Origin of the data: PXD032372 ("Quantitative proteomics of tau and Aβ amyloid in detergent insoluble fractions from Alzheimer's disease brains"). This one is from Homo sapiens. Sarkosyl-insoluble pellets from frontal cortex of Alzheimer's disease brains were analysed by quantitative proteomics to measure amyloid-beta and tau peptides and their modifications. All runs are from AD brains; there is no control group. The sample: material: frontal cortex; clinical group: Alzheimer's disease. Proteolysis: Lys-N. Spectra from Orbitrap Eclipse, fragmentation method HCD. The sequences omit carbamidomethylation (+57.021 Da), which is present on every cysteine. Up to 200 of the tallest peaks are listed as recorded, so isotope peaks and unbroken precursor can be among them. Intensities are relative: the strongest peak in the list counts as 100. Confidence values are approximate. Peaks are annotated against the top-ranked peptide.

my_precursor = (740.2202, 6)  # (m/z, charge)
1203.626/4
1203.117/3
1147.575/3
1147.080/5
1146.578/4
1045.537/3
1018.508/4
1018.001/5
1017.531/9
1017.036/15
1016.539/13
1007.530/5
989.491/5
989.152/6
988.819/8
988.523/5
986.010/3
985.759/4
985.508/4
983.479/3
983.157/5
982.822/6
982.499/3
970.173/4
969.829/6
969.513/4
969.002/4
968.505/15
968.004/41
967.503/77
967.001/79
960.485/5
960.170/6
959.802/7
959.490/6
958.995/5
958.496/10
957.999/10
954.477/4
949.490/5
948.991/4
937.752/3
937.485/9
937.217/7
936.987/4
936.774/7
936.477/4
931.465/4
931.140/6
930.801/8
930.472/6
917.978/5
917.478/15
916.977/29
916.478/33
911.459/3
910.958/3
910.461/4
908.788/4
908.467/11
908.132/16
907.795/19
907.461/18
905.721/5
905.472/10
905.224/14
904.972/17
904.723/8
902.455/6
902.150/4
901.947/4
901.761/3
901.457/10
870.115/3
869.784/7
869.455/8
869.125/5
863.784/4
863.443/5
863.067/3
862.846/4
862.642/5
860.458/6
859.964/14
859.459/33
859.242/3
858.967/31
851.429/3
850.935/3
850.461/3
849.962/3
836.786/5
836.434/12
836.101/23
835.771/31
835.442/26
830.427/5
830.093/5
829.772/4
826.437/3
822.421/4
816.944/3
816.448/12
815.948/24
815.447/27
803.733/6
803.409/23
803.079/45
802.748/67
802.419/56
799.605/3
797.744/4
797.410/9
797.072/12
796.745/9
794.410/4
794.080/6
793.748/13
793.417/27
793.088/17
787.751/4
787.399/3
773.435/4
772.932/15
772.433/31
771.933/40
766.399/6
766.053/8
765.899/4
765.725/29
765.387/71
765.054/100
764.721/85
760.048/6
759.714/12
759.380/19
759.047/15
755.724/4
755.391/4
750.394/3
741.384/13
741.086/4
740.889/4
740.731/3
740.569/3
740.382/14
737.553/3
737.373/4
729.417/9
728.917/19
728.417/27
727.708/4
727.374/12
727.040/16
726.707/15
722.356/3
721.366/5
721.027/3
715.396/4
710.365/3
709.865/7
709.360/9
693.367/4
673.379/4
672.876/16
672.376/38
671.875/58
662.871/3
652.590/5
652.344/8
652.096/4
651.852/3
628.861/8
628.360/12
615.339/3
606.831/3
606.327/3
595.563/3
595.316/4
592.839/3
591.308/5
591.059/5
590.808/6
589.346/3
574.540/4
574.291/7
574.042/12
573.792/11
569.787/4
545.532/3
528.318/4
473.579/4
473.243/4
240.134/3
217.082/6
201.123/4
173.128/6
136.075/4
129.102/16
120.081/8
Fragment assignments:
528.32	y9^2
592.84	y10^2
628.36	y11^2
671.88	y12^2
728.42	y13^2
771.93	y14^2
815.45	y15^2
858.97	y16^2
916.48	y17^2
967.00	y18^2
1016.54	y19^2
1045.54	y28^3
693.37	b6
651.85	b11^2
709.36	b12^2
473.24	b12^3
765.90	b13^2
726.71	b18^3
1146.58	b19^2
764.72	b19^3
1203.12	b20^2
802.42	b20^3
835.44	b21^3
869.13	b22^3
907.46	b23^3
936.48	b24^3
662.87	y12-H2O^2
849.96	y16-H2O^2
958.00	y18-H2O^2
1007.53	y19-H2O^2
240.13	b2-H2O
901.46	b8-NH3
173.13	internal VT-CO
201.12	internal VT
217.08	internal TD
120.08	imm(F)
473.58	b12^3 M+1
628.86	y11^2 M+1
672.38	y12^2 M+1
672.88	y12^2 M+2
673.38	y12^2 M+3
709.87	b12^2 M+1
710.37	b12^2 M+2
727.04	b18^3 M+1
727.37	b18^3 M+2
727.71	b18^3 M+3
728.92	y13^2 M+1
729.42	y13^2 M+2
765.05	b19^3 M+1
765.39	b19^3 M+2
765.73	b19^3 M+3
766.40	b13^2 M+1
772.43	y14^2 M+1
772.93	y14^2 M+2
773.44	y14^2 M+3
802.75	b20^3 M+1
803.08	b20^3 M+2
803.41	b20^3 M+3
815.95	y15^2 M+1
816.45	y15^2 M+2
816.94	y15^2 M+3
835.77	b21^3 M+1
836.10	b21^3 M+2
836.43	b21^3 M+3
850.46	y16-H2O^2 M+1
869.46	b22^3 M+1
869.78	b22^3 M+2
870.12	b22^3 M+3
907.80	b23^3 M+1
908.13	b23^3 M+2
908.47	b23^3 M+3
916.98	y17^2 M+1
917.48	y17^2 M+2
917.98	y17^2 M+3
958.50	y18-H2O^2 M+1
959.00	y18-H2O^2 M+2
959.49	y18-H2O^2 M+3
967.50	y18^2 M+1
968.00	y18^2 M+2
968.51	y18^2 M+3
1017.04	y19^2 M+1
1017.53	y19^2 M+2
1147.08	b19^2 M+1
1147.58	b19^2 M+2
1203.63	b20^2 M+1
Best candidate: KEIQGHQPRIDDIFERSQNIVTDSSSLSAEAIRQRLADL
Confidence in the match: 90%
Mods: none
Share of listed intensity explained: 69%
Protein: Spectrin beta chain, non-erythrocytic 1 (SPTBN1, Q01082)
Residues: 1532-1570
Neutral mass: 4435.278 Da
Residues the ladder does not order: K1-H6, Q7-D11, F14-Q18, A31-L39